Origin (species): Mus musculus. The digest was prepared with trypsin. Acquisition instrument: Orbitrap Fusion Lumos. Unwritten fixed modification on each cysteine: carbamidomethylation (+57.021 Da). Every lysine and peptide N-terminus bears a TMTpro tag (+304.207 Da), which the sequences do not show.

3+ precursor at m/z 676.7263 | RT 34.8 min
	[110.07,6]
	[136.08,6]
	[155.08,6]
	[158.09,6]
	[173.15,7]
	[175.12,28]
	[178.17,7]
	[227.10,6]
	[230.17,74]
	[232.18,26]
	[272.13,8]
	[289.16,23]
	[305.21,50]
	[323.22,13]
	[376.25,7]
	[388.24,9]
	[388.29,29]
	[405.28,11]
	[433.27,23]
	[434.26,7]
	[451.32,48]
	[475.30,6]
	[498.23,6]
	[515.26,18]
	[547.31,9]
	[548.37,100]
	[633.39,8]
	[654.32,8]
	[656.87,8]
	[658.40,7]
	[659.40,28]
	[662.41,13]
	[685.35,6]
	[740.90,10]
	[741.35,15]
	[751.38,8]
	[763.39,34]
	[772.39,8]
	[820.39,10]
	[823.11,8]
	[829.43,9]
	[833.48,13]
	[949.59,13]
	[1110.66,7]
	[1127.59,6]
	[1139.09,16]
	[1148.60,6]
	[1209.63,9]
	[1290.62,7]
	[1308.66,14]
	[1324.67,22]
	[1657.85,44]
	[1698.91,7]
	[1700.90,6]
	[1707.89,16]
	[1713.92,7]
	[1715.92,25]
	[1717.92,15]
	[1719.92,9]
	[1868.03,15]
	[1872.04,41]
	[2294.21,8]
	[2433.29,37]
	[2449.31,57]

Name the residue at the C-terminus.
Lysine, i.e. K.

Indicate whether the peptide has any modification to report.
No, nothing to report.

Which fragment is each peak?
whole tag (305.21), a1 (405.28), b1 (433.27), y1 (451.32), b2 (547.31), y2 (548.37), y6 2+ (633.39), y3 (662.41), b8 2+ (740.90), b4 (763.39), y5 (833.48)

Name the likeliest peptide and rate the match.
QNTDKGNNPK (very strong)

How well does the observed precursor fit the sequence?
Theory gives m/z 676.7267; the error is then -0.5 ppm.

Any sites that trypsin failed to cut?
1 missed, following K5.

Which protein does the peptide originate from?
Pre-mRNA-processing-splicing factor 8 (Prpf8, Q99PV0), residues 2240 to 2249.